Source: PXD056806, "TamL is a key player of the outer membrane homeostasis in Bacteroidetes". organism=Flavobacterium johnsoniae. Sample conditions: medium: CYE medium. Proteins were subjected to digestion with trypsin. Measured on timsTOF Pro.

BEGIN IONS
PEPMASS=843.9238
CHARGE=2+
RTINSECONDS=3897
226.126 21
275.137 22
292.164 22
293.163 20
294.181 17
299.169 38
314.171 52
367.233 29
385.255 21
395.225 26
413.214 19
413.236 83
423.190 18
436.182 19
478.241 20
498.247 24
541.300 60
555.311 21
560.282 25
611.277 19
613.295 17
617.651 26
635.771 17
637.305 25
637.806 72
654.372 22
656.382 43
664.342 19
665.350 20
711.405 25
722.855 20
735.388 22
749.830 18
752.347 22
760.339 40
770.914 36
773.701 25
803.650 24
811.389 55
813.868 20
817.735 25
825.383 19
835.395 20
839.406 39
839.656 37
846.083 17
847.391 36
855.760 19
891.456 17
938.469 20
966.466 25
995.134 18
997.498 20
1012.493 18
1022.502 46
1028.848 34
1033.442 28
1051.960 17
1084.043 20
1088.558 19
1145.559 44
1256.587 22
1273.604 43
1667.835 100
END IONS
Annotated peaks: {"413.236": "b4", "637.806": "y11 2+ isotope", "541.300": "b5", "314.171": "b3", "1145.559": "y10", "1273.604": "y11", "760.339": "y6", "299.169": "internal-AVQ", "847.391": "y7", "395.225": "b4-H2O", "637.305": "y11 2+", "711.405": "b7", "498.247": "y4", "654.372": "b6", "1256.587": "y11-NH3", "613.295": "y5"}
Candidate peptides: {"ELAVQIGQSFDTYSK at M+1": "probable"}
Chemical formula: C75H116N18O26 | Calculated mass: 1684.8308 Da | Intensity explained: 34% | Bond coverage: 9 of 14 | Residues the ladder does not order: E1-A3, T12-K15